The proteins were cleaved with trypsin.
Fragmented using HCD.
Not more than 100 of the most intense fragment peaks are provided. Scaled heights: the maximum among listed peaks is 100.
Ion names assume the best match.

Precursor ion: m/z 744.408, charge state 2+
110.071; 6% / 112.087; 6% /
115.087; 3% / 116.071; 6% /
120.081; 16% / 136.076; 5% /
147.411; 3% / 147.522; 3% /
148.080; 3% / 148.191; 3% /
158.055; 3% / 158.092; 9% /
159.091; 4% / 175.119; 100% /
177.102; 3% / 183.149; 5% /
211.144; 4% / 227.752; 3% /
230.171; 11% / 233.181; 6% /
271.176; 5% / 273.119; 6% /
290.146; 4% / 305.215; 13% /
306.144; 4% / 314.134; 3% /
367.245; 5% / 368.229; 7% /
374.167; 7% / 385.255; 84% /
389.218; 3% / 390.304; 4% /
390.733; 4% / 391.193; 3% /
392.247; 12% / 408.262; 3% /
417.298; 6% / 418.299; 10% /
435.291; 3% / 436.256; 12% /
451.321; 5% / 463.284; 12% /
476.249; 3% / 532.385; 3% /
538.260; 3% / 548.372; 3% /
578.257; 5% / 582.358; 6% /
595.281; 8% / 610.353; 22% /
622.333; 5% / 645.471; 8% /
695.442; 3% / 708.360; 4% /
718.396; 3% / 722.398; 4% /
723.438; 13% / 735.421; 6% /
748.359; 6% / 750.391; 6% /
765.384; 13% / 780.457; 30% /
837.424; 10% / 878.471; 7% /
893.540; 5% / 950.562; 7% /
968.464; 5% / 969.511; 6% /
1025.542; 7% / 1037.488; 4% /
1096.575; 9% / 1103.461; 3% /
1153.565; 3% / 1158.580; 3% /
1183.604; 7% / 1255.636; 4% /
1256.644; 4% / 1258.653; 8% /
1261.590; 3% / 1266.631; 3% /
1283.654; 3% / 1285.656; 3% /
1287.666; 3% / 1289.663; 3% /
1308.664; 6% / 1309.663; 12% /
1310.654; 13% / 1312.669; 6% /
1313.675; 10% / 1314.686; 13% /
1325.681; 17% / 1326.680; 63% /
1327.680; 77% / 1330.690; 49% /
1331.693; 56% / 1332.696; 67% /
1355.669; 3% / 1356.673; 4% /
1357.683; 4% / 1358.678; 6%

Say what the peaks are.
- immonium R-NH3, 112.087
- immonium F, 120.081
- y_1-NH3, 158.092
- y_1, 175.119
- y_2-NH3, 273.119
- y_2, 290.146
- tag ion, 305.215
- int(GFT), 306.144
- y_3-NH3, 374.167
- int(AFIG), 389.218
- y_3, 391.193
- b_1, 392.247
- a_2, 435.291
- b_2, 463.284
- y_4, 538.260
- y_5-NH3, 578.257
- a_3, 582.358
- y_5, 595.281
- b_3, 610.353
- a_4, 695.442
- y_6, 708.360
- b_4, 723.438
- y_7-NH3, 748.359
- y_7, 765.384
- b_5, 780.457
- y_8, 878.471
- b_6, 893.540
- b_7, 950.562
- y_9, 1025.542
- y_10, 1096.575

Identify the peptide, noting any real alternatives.
- [TMTpro]-SAFIGIGFTDR | 0.90

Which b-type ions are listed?
b1, b2, b3, b4, b5, b6 and b7.